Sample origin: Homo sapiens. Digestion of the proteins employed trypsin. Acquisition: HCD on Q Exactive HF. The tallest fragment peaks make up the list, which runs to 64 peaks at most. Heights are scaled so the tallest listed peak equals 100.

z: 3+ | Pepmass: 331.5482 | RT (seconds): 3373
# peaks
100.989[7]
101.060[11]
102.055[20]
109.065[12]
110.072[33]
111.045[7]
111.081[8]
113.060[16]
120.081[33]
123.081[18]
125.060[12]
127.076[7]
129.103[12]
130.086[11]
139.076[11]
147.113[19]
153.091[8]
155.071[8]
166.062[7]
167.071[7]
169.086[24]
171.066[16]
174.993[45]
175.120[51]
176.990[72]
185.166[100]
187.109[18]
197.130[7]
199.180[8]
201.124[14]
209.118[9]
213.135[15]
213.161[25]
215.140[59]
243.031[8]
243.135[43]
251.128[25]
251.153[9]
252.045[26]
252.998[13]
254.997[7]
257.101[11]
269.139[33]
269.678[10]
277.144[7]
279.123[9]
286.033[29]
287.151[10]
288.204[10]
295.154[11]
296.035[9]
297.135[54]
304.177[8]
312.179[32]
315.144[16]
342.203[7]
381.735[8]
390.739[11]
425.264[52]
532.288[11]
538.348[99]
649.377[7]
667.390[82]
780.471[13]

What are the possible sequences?
1. LVLEIIHR	high, 99%

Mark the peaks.
imm. E at 102.06 | imm. H at 110.07 | y1 at 175.12 | a2 at 185.17 | y3 2+ at 213.14 | b2 at 213.16 | y4 2+ at 269.68 | y2-NH3 at 295.15 | y2 at 312.18 | internal VLE at 342.20 | y6-H2O 2+ at 381.74 | y6 2+ at 390.74 | y3 at 425.26 | y4 at 538.35 | y5-H2O at 649.38 | y5 at 667.39 | y6 at 780.47

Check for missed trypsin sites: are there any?
There are none.

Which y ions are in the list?
y1, y2, y3, y4, y5 and y6.